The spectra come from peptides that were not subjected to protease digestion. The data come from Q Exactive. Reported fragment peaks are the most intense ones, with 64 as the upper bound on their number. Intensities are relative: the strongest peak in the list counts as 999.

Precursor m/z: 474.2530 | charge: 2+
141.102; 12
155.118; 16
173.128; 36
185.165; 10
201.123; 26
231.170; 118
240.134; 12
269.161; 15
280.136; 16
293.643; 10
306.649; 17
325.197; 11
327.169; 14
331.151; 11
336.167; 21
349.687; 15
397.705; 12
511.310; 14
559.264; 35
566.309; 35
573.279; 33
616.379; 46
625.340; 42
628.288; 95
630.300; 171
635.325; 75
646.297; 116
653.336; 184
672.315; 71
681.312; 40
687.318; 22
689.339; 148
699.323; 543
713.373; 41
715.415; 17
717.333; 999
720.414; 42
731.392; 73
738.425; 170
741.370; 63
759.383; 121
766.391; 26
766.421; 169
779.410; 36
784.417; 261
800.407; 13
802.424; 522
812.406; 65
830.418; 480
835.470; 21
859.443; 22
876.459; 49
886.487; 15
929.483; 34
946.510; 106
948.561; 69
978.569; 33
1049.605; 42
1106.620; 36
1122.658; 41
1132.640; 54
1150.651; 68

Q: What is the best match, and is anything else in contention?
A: APRM(ox)TGSLV (99%)

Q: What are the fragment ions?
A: 141.102 -> a2, 173.128 -> int(SL-CO), 201.123 -> int(SL), 231.170 -> y2, 306.649 -> b6-H2O²⁺, 325.197 -> b3, 559.264 -> int(PRM(ox)TG), 573.279 -> b5, 630.300 -> b6, 646.297 -> int(PRM(ox)TGS), 653.336 -> b7-CH4SO, 689.339 -> a7, 699.323 -> b7-H2O, 717.333 -> b7, 766.421 -> b8-CH4SO, 779.410 -> y7, 802.424 -> a8, 812.406 -> b8-H2O, 830.418 -> b8, 876.459 -> y8